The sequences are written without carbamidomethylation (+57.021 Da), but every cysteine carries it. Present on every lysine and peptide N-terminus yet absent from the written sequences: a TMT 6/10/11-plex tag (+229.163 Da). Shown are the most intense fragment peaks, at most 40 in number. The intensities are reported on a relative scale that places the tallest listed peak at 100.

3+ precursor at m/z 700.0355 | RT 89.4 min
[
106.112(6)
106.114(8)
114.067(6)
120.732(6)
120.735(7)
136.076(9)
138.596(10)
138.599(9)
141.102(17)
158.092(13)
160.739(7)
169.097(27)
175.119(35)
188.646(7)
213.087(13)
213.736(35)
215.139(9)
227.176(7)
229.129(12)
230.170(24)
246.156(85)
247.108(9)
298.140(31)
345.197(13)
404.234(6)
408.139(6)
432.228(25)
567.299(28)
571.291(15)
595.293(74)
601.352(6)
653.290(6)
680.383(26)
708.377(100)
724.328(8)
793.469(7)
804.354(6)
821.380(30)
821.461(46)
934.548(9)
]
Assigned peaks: 175.119 (y1 +R); 246.156 (y2 +A); 653.290 (y5 +EYD); 724.328 (y6 +A); 821.380 (y7 +P); 345.197 (b1 +D); 432.228 (b2 +S); 595.293 (b3 +Y); 708.377 (b4 +L); 821.461 (b5 +I); 934.548 (b6 +L); 158.092 (y1-NH3); 229.129 (y2-NH3); 804.354 (y7-NH3); 404.234 (a2); 567.299 (a3); 680.383 (a4); 793.469 (a5); 141.102 (internal-PA-CO); 169.097 (internal-PA); 215.139 (internal-TL); 227.176 (internal-LI); 298.140 (internal-PAE); 408.139 (internal-EYD); 136.076 (imm(Y)); 230.170 (tag ion)
Proposed sequence: DSYLILETLPAEYDAR 99%
Backbone bonds with an ion: 11 of 15; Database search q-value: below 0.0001; Taxon: Drosophila melanogaster; Order taken from the database: E7-L9, E12-D14

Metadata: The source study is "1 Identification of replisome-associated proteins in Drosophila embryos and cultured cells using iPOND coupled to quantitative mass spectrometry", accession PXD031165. Organism: Drosophila melanogaster. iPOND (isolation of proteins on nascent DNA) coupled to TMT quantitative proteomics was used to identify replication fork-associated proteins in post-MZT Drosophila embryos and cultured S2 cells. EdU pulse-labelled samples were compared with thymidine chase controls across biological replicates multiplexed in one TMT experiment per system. Sample conditions: material: whole embryos; time: 3-5 h after egg laying (post-MZT); extract: iPOND streptavidin pull-down of EdU-labelled nascent chromatin; multiplexed conditions: EdU pulse and thymidine chase replicates. Proteins were subjected to digestion with trypsin. The experiment used HCD for fragmentation.